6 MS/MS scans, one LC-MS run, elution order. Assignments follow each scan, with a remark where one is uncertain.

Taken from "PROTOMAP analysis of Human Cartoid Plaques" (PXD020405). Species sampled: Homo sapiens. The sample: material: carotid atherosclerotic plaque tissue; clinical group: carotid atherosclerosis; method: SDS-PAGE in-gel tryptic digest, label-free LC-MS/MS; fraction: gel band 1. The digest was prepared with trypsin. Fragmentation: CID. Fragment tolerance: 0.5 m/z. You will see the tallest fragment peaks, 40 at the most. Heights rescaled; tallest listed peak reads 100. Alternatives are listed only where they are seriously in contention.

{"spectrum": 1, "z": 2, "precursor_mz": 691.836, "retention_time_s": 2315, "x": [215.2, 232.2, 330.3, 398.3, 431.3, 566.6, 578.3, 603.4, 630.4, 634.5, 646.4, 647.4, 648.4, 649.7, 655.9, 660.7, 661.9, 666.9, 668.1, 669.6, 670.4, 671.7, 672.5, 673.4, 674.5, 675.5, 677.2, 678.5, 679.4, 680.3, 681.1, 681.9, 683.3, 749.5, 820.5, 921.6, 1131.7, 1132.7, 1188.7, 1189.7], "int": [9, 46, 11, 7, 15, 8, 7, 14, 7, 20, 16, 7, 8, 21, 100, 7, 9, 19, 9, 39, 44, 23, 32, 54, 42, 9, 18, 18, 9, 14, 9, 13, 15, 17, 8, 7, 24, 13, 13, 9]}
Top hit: H[Carbamidomethyl]GPLTADGTTEAR - 25%; alternatively [Carbamidomethyl]-HGPLTADGTTEAR - 15%
Positional isomers that this scan does not fully resolve.
Interpreted peaks, assuming the first: {"566.6": "y11 2+", "634.5": "y6 or b6", "683.3": "p-H2O 2+", "749.5": "y7 or b7", "820.5": "y8", "921.6": "y9", "1131.7": "y11", "1132.7": "y11 M+1", "1188.7": "y12", "1189.7": "y12 M+1"}

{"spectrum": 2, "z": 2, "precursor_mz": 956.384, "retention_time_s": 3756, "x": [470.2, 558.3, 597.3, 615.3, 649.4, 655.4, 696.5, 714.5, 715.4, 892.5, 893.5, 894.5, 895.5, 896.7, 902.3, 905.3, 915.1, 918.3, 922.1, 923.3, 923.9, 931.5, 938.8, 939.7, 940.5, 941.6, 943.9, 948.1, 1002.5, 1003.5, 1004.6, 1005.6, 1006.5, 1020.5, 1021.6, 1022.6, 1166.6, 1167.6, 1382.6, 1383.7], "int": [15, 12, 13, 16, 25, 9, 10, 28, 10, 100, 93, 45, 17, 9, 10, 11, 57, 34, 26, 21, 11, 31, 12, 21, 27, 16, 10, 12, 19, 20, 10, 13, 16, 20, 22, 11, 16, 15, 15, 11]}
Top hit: ATAESASEC[Carbamidomethyl]LPC[Carbamidomethyl]DC[Propionamide]NGR - 35%
Interpreted peaks: {"892.5": "y7", "1002.5": "b10-H2O", "1005.6": "y8", "1020.5": "b10"}

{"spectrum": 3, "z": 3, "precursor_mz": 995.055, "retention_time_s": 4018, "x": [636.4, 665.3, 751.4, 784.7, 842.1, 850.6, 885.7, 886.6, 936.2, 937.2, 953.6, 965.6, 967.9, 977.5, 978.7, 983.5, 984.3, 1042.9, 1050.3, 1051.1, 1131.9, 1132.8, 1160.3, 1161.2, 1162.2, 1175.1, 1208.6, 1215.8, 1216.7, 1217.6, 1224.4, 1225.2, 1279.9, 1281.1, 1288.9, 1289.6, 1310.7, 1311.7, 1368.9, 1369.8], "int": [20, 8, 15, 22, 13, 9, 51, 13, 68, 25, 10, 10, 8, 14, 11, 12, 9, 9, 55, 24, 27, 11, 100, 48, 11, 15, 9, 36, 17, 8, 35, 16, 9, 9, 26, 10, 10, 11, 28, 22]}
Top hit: C[Carbamidomethyl]SC[Carbamidomethyl]EQGYEVTSDEKGC[Carbamidomethyl]QDVDEC[Propionamide]ASR - 70%
Interpreted peaks: {"636.4": "y5", "665.3": "b5", "751.4": "y6", "784.7": "y13 2+", "842.1": "y14 2+", "850.6": "y7", "885.7": "y15 2+", "936.2": "y16 2+", "965.6": "y8", "1050.3": "y18 2+", "1131.9": "y19 2+", "1160.3": "y20 2+", "1224.4": "y21 2+", "1288.9": "y22 2+", "1310.7": "y11", "1311.7": "y11 M+1", "1368.9": "y23 2+"}

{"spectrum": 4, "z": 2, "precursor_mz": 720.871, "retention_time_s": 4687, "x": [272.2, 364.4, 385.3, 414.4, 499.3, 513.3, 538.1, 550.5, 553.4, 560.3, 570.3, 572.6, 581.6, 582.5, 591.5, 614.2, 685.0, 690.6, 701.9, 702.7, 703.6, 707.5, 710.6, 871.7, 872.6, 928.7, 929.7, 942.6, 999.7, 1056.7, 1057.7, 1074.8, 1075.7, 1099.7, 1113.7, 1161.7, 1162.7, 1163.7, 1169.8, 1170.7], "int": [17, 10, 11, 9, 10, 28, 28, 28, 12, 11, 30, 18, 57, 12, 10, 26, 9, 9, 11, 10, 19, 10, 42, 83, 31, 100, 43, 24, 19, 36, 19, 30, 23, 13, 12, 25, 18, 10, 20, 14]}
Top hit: VD[Carbamidomethyl]INAPDVEVQGK - 30%; alternatively [Carbamidomethyl]-VDINAPDVEVQGK - 5%
Positional isomers that this scan does not fully resolve.
Interpreted peaks, assuming the first: {"272.2": "b2", "385.3": "b3", "414.4": "y4-NH3", "499.3": "b4", "553.4": "b5-NH3", "560.3": "y5", "570.3": "b5", "871.7": "y8", "872.6": "y8 M+1", "942.6": "y9", "1056.7": "y10", "1057.7": "y10 M+1", "1169.8": "y11", "1170.7": "y11 M+1"}

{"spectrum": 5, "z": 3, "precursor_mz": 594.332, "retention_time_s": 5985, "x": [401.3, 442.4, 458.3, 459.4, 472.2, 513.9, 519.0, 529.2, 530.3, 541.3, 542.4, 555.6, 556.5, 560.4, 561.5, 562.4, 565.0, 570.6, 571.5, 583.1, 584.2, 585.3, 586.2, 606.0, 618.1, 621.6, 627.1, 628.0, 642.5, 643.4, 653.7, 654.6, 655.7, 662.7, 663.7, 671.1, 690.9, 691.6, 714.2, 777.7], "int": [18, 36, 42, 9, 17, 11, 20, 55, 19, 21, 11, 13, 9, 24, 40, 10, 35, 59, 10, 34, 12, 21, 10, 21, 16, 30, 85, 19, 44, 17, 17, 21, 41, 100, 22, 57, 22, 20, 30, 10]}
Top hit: KQSEPLEITLLAPE[Carbamidomethyl]R - 35%
Interpreted peaks: {"458.3": "y3", "459.4": "y3 M+1", "513.9": "b9 2+", "529.2": "y4", "530.3": "y4 M+1", "570.6": "b10 2+", "627.1": "b11 2+", "642.5": "y5", "643.4": "y5 M+1", "662.7": "b12 2+"}

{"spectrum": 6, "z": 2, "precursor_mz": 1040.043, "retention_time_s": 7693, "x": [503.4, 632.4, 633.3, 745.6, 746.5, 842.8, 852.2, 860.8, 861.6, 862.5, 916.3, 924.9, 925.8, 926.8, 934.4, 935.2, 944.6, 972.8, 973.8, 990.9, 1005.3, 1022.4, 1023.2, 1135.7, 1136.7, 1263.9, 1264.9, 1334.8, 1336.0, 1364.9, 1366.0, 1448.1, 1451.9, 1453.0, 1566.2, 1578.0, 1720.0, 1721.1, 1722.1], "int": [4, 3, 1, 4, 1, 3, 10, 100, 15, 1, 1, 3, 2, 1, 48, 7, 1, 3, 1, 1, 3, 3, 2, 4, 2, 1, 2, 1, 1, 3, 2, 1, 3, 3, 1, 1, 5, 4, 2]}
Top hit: VLFPGNSTQYNILEGLE[Carbamidomethyl]K - 60%; alternatively VLFPGNSTQYNILE[Carbamidomethyl]GLEK - 10%
Positional isomers that this scan does not fully resolve.
Interpreted peaks, assuming the first: {"503.4": "y4", "632.4": "y5", "633.3": "y5 M+1", "745.6": "y6", "746.5": "y6 M+1", "860.8": "y15 2+", "934.4": "y16 2+", "944.6": "b9", "972.8": "y8", "973.8": "y8 M+1", "1135.7": "y9", "1136.7": "y9 M+1", "1364.9": "y11", "1366.0": "y11 M+1", "1451.9": "y12", "1720.0": "y15", "1721.1": "y15 M+1"}